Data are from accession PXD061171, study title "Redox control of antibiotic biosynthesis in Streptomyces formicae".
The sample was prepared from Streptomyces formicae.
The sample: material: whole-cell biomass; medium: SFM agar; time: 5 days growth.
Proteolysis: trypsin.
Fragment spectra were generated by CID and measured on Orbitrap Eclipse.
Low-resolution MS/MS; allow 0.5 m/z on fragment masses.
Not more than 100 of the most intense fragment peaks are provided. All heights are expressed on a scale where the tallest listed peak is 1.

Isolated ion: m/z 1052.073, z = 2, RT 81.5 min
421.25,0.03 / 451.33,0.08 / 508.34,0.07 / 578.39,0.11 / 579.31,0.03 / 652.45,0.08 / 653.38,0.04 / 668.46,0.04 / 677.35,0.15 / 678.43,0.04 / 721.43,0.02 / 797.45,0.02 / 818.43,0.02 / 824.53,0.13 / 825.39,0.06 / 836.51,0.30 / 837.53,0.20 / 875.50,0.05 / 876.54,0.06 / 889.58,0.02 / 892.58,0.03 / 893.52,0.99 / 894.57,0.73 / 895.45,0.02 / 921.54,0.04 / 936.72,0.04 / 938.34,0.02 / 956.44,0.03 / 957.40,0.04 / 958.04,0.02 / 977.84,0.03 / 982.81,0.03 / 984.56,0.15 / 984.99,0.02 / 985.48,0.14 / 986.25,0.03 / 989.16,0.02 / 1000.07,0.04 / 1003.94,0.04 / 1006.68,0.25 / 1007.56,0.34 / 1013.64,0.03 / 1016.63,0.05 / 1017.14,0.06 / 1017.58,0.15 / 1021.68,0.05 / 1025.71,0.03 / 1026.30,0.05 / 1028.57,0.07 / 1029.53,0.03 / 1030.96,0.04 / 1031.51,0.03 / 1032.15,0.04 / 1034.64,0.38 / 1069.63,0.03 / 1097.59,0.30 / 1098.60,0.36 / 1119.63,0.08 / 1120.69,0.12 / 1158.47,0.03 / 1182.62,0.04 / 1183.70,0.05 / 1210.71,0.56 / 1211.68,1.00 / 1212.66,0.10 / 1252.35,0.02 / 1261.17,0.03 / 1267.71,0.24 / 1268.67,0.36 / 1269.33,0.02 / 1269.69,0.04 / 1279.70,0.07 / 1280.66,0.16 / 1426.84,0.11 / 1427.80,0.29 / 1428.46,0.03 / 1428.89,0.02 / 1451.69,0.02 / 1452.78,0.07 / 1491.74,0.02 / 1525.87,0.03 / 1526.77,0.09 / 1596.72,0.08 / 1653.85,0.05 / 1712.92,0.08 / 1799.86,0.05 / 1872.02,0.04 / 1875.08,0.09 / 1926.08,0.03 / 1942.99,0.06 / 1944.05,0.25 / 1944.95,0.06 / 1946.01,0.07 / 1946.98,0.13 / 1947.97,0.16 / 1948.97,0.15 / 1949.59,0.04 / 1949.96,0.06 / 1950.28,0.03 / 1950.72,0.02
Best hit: (+304.21)-SGEVFC(+57.02)LIGPSGSGK(+304.21)
Confidence: 99%
Alternatives: n/a
Mods: a TMTpro tag on the N-terminus, carbamidomethylation on C6 and a TMTpro tag on K15
Formula: C80[13C]14H153N19[15N]4O28S
Monoisotopic mass: 2102.1327 Da
Share of listed intensity explained: 44%
Backbone bonds with an ion: 10 of 14
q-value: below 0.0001
Protein match: ABC-type polar-amino-acid transporter (KY5_5400c, A0A291QFT1)
Species: Streptomyces formicae
Measured neutral mass: 2102.131 Da
Order not shown by the fragments: S1-E3, P10-S11, G12-S13
Ions assigned:
- y(7), 893.52
- y(7) isotope, 894.57
- b(8), 1210.71
- y(6), 836.51
- b(7), 1097.59
- y(8), 1006.68
- b(9), 1267.71
- y(6) isotope, 837.53
- b(4), 677.35
- b(6), 984.56
- b(5), 824.53
- y(11), 1426.84
- b(3), 578.39
- y(4), 652.45
- y(9), 1119.63
- y(1), 451.33
- y(2), 508.34
- y(10), 1279.70
- b(5) isotope, 825.39
- y(7)-NH3, 876.54
- y(7)-H2O, 875.50
- y(4) isotope, 653.38
- b(4) isotope, 678.43
- a(6), 956.44
- b(3) isotope, 579.31
- a(7), 1069.63
- y(12), 1525.87
- a(2), 421.25
- b(11), 1451.69
- y(5)-H2O, 721.43